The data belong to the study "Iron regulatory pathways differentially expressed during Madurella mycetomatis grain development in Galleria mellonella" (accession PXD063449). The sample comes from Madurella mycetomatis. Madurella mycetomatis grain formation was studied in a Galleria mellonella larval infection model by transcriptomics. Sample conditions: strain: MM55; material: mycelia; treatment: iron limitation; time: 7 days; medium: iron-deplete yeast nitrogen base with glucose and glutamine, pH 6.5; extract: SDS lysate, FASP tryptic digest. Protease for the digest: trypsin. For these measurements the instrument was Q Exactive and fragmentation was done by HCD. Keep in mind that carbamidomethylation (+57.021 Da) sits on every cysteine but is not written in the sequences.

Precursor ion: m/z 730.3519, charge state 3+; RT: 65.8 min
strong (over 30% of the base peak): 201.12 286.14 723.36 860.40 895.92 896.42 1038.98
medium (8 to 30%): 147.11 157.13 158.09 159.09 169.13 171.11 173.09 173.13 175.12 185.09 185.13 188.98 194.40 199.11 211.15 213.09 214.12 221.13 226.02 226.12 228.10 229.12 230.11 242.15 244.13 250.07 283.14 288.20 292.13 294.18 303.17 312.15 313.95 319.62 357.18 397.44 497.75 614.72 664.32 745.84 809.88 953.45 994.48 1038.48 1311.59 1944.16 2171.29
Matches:
  IGDLATQYFADRDIFCAGR (confidence 99%)
Modified residues: only the fixed ones; Mass error: -1.5 ppm; Bonds covered: 12 of 18; Organism: Madurella mycetomatis; Precursor neutral mass: 2188.034 Da; Peptide ends: one end was not made by the enzyme
Ion assignments:
m/z 158.09: y1-NH3+
m/z 171.11: b2+
m/z 175.12: y1+
m/z 286.14: b3+
m/z 303.17: y3+
m/z 357.18: internal GDLA
m/z 497.75: y8++
m/z 664.32: y11++
m/z 723.36: y6+
m/z 745.84: y12++
m/z 809.88: y13++
m/z 860.40: y14++
m/z 895.92: y15++
m/z 896.42: y15++ iso1
m/z 994.48: y8+
m/z 1038.48: y18++
m/z 1038.98: y18++ iso1